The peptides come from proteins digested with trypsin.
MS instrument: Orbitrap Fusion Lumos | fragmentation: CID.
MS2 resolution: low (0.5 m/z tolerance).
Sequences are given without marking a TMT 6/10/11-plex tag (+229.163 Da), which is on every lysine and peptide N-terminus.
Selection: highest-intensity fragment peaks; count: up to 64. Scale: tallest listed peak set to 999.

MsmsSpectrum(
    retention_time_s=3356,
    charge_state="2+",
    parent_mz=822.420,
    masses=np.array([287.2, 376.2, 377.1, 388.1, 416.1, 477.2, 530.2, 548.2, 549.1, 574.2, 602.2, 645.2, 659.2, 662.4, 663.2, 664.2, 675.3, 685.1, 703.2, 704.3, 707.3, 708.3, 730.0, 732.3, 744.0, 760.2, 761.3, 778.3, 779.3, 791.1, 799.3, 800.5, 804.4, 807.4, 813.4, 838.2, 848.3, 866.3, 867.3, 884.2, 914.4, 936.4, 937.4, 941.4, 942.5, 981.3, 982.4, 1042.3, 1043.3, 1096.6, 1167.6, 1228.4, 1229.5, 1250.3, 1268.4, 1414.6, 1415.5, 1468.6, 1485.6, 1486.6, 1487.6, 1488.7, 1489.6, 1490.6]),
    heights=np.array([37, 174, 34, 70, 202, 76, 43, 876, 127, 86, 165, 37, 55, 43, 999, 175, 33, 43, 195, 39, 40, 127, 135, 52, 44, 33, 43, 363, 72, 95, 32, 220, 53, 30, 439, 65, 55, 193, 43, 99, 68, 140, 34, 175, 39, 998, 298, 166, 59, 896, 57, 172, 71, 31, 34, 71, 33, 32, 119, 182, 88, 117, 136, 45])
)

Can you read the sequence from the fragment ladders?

Precursor record: m/z 822.420 | charge 2+ | neutral mass 1642.825 Da.

y ladder as read from the C-terminus, with water plus a proton (19.018) as the base:
y1 376.2: +357.2 = K(+229.16)
y2 477.2: +101.0 = T
y3 548.2: +71.0 = A
y4 663.2: +115.0 = D
y5 778.3: +115.1 = D
y6 941.4: +163.1 = Y
y7 1042.3: +100.9 = T
y8 1228.4: +186.1 = W
Last y ion to whole peptide (MH+): 415.4 = a gap (could be W, or A + D, or E + G, or S + V, after taking off the terminal +229.16, in either order)

b series, read from the N-terminus, starting from a proton (1.007):
b ion 416.1: +415.1 = a gap (could be W, or A + D, or E + G, or S + V, after taking off the terminal +229.16, in either order)
b ion 602.2: +186.1 = W
b ion 703.2: +101.0 = T
b ion 866.3: +163.1 = Y
b ion 981.3: +115.0 = D
b ion 1268.4: +287.1 = a gap (could be M + R, or T + W, in either order)
End of the b ladder to MH+ - H2O: 357.4 = K(+229.16)

Reading, N- to C-terminus: [415.1 Da]WTYDDATK (unresolved stretches are given as masses).

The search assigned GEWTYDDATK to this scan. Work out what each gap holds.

The gap of 415.1 is [TMT6plex]-GE, calculated 415.227.
Total: 1642.824 Da calculated, 1642.825 Da from the precursor.

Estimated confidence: 99%
What each peak is: 376.2 = y1+; 377.1 = y1+ M+1; 388.1 = a2+; 416.1 = b2+; 477.2 = y2+; 530.2 = y3-H2O+; 548.2 = y3+; 549.1 = y3+ M+1; 574.2 = a3+; 602.2 = b3+; 645.2 = y4-H2O+; 663.2 = y4+; 664.2 = y4+ M+1; 675.3 = a4+; 685.1 = b4-H2O+; 703.2 = b4+; 704.3 = b4+ M+1; 760.2 = y5-H2O+; 761.3 = y5-NH3+; 778.3 = y5+; 779.3 = y5+ M+1; 813.4 = precursor-H2O++; 838.2 = a5+; 848.3 = b5-H2O+; 866.3 = b5+; 867.3 = b5+ M+1; 941.4 = y6+; 942.5 = y6+ M+1; 981.3 = b6+; 982.4 = b6+ M+1; 1042.3 = y7+; 1043.3 = y7+ M+1; 1228.4 = y8+; 1229.5 = y8+ M+1; 1268.4 = b9+